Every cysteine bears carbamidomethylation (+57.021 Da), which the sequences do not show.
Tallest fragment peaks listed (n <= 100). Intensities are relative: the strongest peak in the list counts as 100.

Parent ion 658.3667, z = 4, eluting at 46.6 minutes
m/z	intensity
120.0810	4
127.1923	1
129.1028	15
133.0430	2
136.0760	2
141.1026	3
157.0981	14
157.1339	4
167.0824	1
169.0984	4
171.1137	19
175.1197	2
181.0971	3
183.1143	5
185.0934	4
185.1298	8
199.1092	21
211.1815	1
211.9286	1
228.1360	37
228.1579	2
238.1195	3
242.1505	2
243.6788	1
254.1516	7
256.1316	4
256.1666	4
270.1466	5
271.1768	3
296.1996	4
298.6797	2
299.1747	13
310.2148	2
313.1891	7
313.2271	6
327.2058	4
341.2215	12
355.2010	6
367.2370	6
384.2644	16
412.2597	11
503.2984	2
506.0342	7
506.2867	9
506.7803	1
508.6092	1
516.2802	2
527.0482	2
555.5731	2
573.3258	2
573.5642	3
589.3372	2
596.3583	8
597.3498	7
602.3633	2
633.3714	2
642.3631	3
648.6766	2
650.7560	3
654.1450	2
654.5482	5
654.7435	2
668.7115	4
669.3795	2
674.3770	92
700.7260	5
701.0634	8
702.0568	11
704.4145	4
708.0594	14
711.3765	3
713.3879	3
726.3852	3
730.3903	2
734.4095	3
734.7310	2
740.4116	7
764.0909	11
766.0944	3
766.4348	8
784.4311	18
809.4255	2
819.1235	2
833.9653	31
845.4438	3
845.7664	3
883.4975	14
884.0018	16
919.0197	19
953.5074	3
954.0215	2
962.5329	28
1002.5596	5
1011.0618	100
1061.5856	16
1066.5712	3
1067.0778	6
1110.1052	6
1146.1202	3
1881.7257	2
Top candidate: GVALAPTPSAVVCTLPRESKPGGLPR
Confidence: 99%
PTMs: only the fixed ones | Molecular formula: C115H196N34O34S | Error: +0.1 ppm | Cleavages seen: 16 of 25 | Protein: Inactive phospholipase C-like protein 2 (PLCL2, Q9UPR0) | Residues: 78-103 | Measured neutral mass: 2629.438 Da
Labelled peaks: 175.1197 = y1, 596.3583 = y6, 298.6797 = y6 2+, 597.3498 = y11 2+, 704.4145 = y13 2+, 784.4311 = y14 2+, 833.9653 = y15 2+, 883.4975 = y16 2+, 589.3372 = y16 3+, 919.0197 = y17 2+, 962.5329 = y18 2+, 1011.0618 = y19 2+, 674.3770 = y19 3+, 1061.5856 = y20 2+, 708.0594 = y20 3+, 1110.1052 = y21 2+, 740.4116 = y21 3+, 764.0909 = y22 3+, 157.0981 = b2, 228.1360 = b3, 341.2215 = b4, 412.2597 = b5, 954.0215 = b19 2+, 1002.5596 = y19-NH3 2+, 129.1028 = a2, 313.2271 = a4, 384.2644 = a5, 141.1026 = int AP-CO, 157.1339 = int AL-CO, 167.0824 = int PS-H2O, 169.0984 = int AP, 171.1137 = int VA, 181.0971 = int PT-H2O, 185.0934 = int PS, 185.1298 = int AL, 199.1092 = int PT, 238.1195 = int PSA-H2O, 256.1316 = int PSA, 256.1666 = int ALA, 270.1466 = int APT, 313.1891 = int SKP, 355.2010 = int PSAV, 133.0430 = imm(C(cam)), 884.0018 = y16 2+ M+1

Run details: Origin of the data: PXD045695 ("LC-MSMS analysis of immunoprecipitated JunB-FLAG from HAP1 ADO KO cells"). The origin of the sample is Homo sapiens. Conditions of this sample: strain: HAP1; material: cells; genotype: ADO knockout, transfected with JUNB-FLAG plasmid; health: chronic myelogenous leukemia derived cell line; treatment: non-targeting control siRNA; dose: 25 nM siRNA; medium: IMDM; extract: JUNB-FLAG immunoprecipitation (Flag-Trap), Arg-C digest. The instrument was Orbitrap Eclipse, and the fragmentation method was HCD.